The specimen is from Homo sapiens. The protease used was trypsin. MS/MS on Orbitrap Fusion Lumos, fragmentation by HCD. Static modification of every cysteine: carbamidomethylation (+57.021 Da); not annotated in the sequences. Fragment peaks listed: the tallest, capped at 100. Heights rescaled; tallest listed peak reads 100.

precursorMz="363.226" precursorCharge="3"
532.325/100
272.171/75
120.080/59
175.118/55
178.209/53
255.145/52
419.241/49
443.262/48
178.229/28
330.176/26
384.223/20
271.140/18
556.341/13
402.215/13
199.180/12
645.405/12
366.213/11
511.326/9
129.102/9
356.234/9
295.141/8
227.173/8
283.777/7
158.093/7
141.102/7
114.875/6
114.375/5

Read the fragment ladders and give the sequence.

A precursor at m/z 363.226 with charge 3+ means a neutral mass of 1086.656 Da.

Series: y; read from: C-terminus; start: water plus a proton (19.018):
y1 175.118: +156.100 = R
y2 272.171: +97.053 = P
y3 419.241: +147.070 = F
y4 532.325: +113.084 = L/I
y5 645.405: +113.080 = L/I
The gap from the last y ion to the whole peptide (MH+) is 442.26, which corresponds to a stretch that the mass alone does not identify

b ladder, read from the N-terminal end, beginning with a proton (1.007):
b? 330.176: +329.169 = a stretch that the mass alone does not identify
b? 443.262: +113.086 = L/I
b? 556.341: +113.079 = L/I

These singly charged ions give only part of the sequence: <gap 329.169>LLLFPR. L = Leu or Ile.

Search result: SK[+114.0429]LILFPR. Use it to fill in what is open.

- SK[+114.0429]: calculated 329.170, observed 329.169
Calculated mass 1086.655 Da; observed 1086.656 Da.

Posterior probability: 99%
Interpreted peaks: 120.08 = F immonium, 158.09 = y1-NH3, 175.12 = y1, 199.18 = int(LI-CO), 227.17 = int(LI), 255.15 = y2-NH3, 272.17 = y2, 330.18 = b2, 402.22 = y3-NH3, 419.24 = y3, 443.26 = b3, 532.33 = y4, 556.34 = b4, 645.41 = y5